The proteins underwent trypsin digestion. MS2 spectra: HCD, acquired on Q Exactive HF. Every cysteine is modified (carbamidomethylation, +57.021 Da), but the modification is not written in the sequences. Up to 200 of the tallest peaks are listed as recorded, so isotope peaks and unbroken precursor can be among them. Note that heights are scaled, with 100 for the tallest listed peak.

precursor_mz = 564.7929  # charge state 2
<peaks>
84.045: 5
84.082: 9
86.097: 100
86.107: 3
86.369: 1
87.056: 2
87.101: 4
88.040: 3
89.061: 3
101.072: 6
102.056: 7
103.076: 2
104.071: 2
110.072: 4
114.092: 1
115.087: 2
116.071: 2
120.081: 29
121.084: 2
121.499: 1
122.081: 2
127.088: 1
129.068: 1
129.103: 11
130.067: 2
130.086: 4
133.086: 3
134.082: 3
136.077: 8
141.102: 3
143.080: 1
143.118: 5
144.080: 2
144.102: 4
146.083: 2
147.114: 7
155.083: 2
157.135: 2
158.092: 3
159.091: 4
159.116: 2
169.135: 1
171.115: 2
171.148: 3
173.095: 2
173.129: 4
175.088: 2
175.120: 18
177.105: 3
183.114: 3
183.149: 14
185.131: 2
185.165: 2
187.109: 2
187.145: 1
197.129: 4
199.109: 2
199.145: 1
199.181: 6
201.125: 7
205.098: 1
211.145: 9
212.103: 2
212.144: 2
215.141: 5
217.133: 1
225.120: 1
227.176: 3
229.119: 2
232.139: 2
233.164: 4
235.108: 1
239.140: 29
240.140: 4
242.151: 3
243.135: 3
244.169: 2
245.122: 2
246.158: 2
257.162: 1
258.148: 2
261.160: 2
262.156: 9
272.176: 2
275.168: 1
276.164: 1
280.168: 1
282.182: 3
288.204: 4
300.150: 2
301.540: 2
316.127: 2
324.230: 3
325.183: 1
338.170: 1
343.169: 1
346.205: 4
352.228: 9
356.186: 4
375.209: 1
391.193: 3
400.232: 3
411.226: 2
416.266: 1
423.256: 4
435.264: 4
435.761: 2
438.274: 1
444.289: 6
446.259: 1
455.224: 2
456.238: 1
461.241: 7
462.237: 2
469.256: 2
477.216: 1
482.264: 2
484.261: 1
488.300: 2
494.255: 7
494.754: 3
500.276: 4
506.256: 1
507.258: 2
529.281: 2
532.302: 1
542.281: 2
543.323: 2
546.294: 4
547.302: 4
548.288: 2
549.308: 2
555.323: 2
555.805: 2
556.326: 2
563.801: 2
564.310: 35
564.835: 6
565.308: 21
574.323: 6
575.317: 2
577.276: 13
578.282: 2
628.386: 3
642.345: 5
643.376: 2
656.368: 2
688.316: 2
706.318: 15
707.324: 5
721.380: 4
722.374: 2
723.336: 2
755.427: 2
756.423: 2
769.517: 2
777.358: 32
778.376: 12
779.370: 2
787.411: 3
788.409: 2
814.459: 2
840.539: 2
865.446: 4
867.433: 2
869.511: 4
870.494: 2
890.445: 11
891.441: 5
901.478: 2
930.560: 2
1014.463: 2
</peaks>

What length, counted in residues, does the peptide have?
9 residues in total.

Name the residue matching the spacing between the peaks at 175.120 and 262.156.
The separation is 87.036, consistent with serine (S) at residue mass 87.032.

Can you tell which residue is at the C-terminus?
Arginine (R)

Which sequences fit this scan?
[Formyl]-IPLAEWESR - high, 85%

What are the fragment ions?
175.120 is y(1), 262.156 is y(2), 391.193 is y(3), 577.276 is y(4), 706.318 is y(5), 777.358 is y(6), 890.445 is y(7), 494.255 is y(8)^2+, 239.140 is b(2), 352.228 is b(3), 423.256 is b(4), 867.433 is b(7), 158.092 is y(1)-17, 245.122 is y(2)-17, 688.316 is y(5)-18, 114.092 is a(1), 211.145 is a(2), 324.230 is a(3), 157.135 is int. LA-28, 185.131 is int. LA, 282.182 is int. PLA, 411.226 is int. PLAE, 84.045 is imm(E-18), 86.097 is imm(L/I), 102.056 is imm(E), 159.091 is imm(W), 240.140 is b(2) iso1, 494.754 is y(8)^2+ iso1, 578.282 is y(4) iso1, 707.324 is y(5) iso1, 891.441 is y(7) iso1